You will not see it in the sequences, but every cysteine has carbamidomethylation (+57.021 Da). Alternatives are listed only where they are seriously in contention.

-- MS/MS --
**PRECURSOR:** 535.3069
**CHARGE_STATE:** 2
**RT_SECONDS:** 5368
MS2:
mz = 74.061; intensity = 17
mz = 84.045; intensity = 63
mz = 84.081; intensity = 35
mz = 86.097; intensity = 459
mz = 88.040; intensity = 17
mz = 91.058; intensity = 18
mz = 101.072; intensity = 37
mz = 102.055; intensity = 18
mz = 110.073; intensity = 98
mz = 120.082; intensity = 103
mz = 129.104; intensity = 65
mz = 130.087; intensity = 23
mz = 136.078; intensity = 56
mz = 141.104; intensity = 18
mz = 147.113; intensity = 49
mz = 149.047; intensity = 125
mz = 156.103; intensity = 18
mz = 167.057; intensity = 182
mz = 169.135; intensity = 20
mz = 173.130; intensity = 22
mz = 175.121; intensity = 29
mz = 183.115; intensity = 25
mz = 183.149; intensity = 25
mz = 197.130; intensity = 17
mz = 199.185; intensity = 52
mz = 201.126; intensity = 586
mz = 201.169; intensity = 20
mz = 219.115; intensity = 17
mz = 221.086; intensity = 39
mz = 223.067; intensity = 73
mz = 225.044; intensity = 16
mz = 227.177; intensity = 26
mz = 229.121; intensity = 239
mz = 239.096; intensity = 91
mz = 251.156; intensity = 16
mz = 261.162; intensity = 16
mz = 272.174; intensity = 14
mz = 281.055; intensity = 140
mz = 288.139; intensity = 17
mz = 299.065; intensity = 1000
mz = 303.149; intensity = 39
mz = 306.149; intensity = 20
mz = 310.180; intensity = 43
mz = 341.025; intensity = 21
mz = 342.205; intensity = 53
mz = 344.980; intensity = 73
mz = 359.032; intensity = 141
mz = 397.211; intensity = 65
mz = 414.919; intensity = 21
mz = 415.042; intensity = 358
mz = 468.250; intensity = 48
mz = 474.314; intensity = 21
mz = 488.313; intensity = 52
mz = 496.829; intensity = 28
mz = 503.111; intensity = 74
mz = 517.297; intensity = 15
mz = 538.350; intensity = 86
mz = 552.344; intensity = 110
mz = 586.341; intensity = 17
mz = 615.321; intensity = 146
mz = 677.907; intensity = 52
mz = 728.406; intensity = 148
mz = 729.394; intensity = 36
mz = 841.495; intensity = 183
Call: DILLFASYK [0.99]
PTMs: none; Formula: C52H80N10O14; Theoretical neutral mass: 1068.5855 Da; Precursor mass error: +12.8 ppm; Matched intensity: 41%; Protein: Pre-mRNA-processing-splicing factor 8 (PRPF8, Q6P2Q9); Protein positions: 1628-1636; Taxon: Homo sapiens; Observed mass: 1068.599 Da; Specificity: one end was not made by the enzyme; Stretches of unproven order: D1-I2
Fragment ions:
mz,ion
201.126,a(2)+
86.097,immonium L/I
229.121,b(2)+
841.495,y(7)+
728.406,y(6)+
615.321,y(5)+
120.082,immonium F
397.211,y(3)+
129.104,y(1)-H2O+
136.078,immonium Y
342.205,b(3)+
147.113,y(1)+
468.250,y(4)+
310.180,y(2)+
84.081,immonium K-NH3
130.087,y(1)-NH3+
306.149,int(FAS)
88.040,a(1)+
288.139,int(FAS-H2O)

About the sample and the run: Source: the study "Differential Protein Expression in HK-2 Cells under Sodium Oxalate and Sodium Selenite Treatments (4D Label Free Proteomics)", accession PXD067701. Species sampled: Homo sapiens. Experimental condition: strain: HK-2; material: cells. The enzyme used for digestion was trypsin. Precursors were fragmented using HCD; instrument: Q Exactive.